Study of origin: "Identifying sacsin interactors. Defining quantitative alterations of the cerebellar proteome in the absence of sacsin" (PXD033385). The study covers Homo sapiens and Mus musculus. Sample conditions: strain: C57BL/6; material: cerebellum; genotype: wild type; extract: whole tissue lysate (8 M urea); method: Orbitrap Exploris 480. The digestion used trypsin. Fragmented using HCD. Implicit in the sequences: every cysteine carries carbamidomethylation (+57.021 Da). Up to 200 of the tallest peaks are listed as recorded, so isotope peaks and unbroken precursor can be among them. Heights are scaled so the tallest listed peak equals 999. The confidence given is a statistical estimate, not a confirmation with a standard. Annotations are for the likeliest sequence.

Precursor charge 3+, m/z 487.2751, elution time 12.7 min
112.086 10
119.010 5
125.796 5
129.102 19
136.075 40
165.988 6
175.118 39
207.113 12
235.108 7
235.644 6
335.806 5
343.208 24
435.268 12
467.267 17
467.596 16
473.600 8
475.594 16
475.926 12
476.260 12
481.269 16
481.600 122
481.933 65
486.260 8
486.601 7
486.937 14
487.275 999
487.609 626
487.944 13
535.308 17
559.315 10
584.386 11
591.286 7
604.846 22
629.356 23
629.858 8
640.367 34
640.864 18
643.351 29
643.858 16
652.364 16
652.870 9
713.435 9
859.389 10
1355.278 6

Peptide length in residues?
Residue count: 12.

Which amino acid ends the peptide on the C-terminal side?
Arginine (R)

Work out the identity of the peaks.
175.12  y1
343.21  y3
584.39  y5
713.44  y6
435.27  y7^2
535.31  y9^2
235.11  b2
591.29  b5
643.35  b11^2
604.85  y10-NH3^2
640.37  y11-NH3^2
207.11  a2
481.27  precursor-H2O^3
481.60  precursor-NH3^3
487.28  precursor^3
112.09  imm R-NH3
136.08  imm Y
481.93  precursor-NH3^3+i
487.61  precursor^3+i
487.94  precursor^3+2i
640.86  y11-NH3^2+i
643.86  b11^2+i

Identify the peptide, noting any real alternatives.
1. YARAERELKPAR (very high)

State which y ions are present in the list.
y1, y3, y5, y6, y7 and y9.

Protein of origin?
ATP synthase F(1) complex subunit gamma, mitochondrial (ATP5F1C, P36542, Homo sapiens), residues 56 to 67 (other genes whose proteins hold it: 1).

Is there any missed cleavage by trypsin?
2 in total, after R3 and R6.

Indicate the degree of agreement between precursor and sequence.
-1.4 ppm, based on a calculated m/z of 487.2758.